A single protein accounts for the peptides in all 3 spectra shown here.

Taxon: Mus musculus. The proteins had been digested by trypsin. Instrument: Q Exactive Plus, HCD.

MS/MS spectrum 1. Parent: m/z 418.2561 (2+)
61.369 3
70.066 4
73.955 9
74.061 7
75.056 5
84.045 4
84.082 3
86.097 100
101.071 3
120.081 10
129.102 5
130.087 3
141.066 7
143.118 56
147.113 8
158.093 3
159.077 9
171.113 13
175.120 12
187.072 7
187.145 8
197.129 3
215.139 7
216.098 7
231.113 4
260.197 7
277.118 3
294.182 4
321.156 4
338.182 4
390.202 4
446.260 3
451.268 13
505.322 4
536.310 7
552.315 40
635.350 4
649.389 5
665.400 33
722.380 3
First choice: GIITLYR - 99%
Matched peaks:
61.369 3 ?
70.066 4 ?
73.955 9 ?
74.061 7 Imm-T
75.056 5 ?
84.045 4 ?
84.082 3 ?
86.097 100 Imm-L/I
101.071 3 ?
120.081 10 ?
129.102 5 ?
130.087 3 ?
141.066 7 ?
143.118 56 a2
147.113 8 ?
158.093 3 y1-NH3
159.077 9 ?
171.113 13 b2
175.120 12 y1
187.072 7 ?
187.145 8 int. IT-CO
197.129 3 int. IT-H2O
215.139 7 int. IT
216.098 7 ?
231.113 4 ?
260.197 7 ?
277.118 3 ?
294.182 4 ?
321.156 4 y2-NH3
338.182 4 y2
390.202 4 ?
446.260 3 ?
451.268 13 y3
505.322 4 ?
536.310 7 ?
552.315 40 y4
635.350 4 ?
649.389 5 ?
665.400 33 y5
722.380 3 ?

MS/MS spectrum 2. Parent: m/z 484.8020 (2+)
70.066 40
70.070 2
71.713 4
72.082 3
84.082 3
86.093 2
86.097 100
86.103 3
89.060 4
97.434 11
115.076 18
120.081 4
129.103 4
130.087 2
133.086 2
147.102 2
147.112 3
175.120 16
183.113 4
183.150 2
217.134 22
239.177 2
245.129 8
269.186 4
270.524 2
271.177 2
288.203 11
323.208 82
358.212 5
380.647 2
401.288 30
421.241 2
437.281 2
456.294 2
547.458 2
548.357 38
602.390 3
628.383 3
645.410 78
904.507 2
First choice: (pyro)-QVLPFLLR - 99%
Matched peaks:
70.066 40 Imm-P
70.070 2 ?
71.713 4 ?
72.082 3 Imm-V
84.082 3 ?
86.093 2 ?
86.097 100 Imm-L/I
86.103 3 ?
89.060 4 ?
97.434 11 ?
115.076 18 ?
120.081 4 Imm-F
129.103 4 ?
130.087 2 ?
133.086 2 ?
147.102 2 ?
147.112 3 ?
175.120 16 y1
183.113 4 a2
183.150 2 ?
217.134 22 int. PF-CO
239.177 2 ?
245.129 8 int. PF
269.186 4 ?
270.524 2 ?
271.177 2 y2-NH3
288.203 11 y2
323.208 82 y5²⁺
358.212 5 int. LPF
380.647 2 ?
401.288 30 y3
421.241 2 b4
437.281 2 ?
456.294 2 ?
547.458 2 ?
548.357 38 y4
602.390 3 ?
628.383 3 y5-NH3
645.410 78 y5
904.507 2 ?

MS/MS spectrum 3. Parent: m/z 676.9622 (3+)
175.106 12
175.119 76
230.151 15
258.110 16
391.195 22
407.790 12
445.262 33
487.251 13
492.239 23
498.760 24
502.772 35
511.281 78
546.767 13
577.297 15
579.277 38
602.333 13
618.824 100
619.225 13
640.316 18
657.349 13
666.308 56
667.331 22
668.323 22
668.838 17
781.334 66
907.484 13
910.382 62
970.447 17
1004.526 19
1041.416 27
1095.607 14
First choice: TKQEPTESSMEDSSTTDR - 99%
Matched peaks:
175.106 12 ?
175.119 76 y1
230.151 15 b2
258.110 16 int. QE
391.195 22 y3
407.790 12 ?
445.262 33 ?
487.251 13 b4
492.239 23 y4
498.760 24 ?
502.772 35 ?
511.281 78 ?
546.767 13 ?
577.297 15 ?
579.277 38 y5
602.333 13 ?
618.824 100 ?
619.225 13 ?
640.316 18 ?
657.349 13 ?
666.308 56 y6
667.331 22 b6-H2O
668.323 22 b6-NH3
668.838 17 ?
781.334 66 y7
907.484 13 ?
910.382 62 y8
970.447 17 b9-H2O
1004.526 19 ?
1041.416 27 y9
1095.607 14 ?

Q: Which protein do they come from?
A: B-TFIID TATA-box binding protein associated factor 1 (Btaf1, E9QAE3).